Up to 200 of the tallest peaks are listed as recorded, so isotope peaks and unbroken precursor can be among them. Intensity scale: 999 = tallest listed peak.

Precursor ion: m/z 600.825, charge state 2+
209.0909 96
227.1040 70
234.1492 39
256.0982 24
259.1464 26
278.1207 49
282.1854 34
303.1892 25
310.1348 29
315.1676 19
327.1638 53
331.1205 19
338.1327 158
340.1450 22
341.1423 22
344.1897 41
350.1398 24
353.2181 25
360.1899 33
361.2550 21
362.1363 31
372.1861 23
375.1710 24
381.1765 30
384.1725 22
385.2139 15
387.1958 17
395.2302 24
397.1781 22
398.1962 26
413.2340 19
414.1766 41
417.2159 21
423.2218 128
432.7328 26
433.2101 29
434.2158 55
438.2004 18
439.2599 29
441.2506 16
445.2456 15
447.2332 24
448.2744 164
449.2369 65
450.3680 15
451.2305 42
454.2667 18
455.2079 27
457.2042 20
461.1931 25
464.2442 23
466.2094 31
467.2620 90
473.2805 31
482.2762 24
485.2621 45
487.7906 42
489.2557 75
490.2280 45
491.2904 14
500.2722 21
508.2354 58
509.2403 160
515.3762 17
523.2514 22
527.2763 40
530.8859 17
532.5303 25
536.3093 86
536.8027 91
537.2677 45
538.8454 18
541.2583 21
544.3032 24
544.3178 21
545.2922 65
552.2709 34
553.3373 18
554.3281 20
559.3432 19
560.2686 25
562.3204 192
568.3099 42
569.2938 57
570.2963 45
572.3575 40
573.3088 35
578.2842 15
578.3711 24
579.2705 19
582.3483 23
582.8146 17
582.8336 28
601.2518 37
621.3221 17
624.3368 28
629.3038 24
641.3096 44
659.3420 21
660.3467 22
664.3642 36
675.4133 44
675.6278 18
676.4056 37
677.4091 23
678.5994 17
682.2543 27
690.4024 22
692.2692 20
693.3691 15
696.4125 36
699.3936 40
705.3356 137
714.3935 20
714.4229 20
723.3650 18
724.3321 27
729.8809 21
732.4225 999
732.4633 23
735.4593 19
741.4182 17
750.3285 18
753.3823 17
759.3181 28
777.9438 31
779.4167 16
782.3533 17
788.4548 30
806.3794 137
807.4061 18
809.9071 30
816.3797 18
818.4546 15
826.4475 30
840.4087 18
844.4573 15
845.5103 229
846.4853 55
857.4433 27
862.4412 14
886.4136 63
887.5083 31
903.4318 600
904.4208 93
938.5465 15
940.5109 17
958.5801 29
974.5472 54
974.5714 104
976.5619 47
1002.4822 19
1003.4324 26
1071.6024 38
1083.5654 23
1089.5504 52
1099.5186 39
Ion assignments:
y7 732.4225
y8 845.5103
y5 562.3204
y4 448.2744
b3-H2O 338.1327
b2-H2O 209.0909
y10++ 536.3093
b2 227.1040
y5-NH3 545.2922
b5-H2O 508.2354
y9 974.5472
y6 675.4133
y10 1071.6024
internal PEIGLN 624.3368
y5-H2O 544.3032
internal GLNS 372.1861
y7-H2O 714.4229
internal LNS 315.1676
b8 840.4087
b6-H2O 621.3221
b7 753.3823
Call: EPEIGLNSITK (secure, 99%)
Modified residues: none
Molecular formula: C52H89N13O19
Intensity explained: 32%
Organism: Schizosaccharomyces pombe
Stretches of unproven order: I9-K11
Further peaks fit a co-eluting peptide: LSVPTSEWQR/2 at m/z 601.81, with y3 489.2557, y5 705.3356, y6 806.3794, y7 903.4318

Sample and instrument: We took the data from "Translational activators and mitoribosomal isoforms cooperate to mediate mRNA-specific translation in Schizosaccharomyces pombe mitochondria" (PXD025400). The sample material stems from Schizosaccharomyces pombe 927. The study identifies translational activators (Cbp7, Cbp8) and partners controlling Cytb and Cox1 synthesis in fission yeast mitochondria. cMyc-tagged Cbp7, Mrh5 and Ppr4 were immunoprecipitated from mitochondrial extracts, with an untagged wild type as control, and co-purifying proteins were identified by LC-MS/MS. Recorded for this sample: material: mitochondria; extract: anti-cMyc immunoprecipitate. The digest was prepared with trypsin. What were the spectra measured on? timsTOF Pro.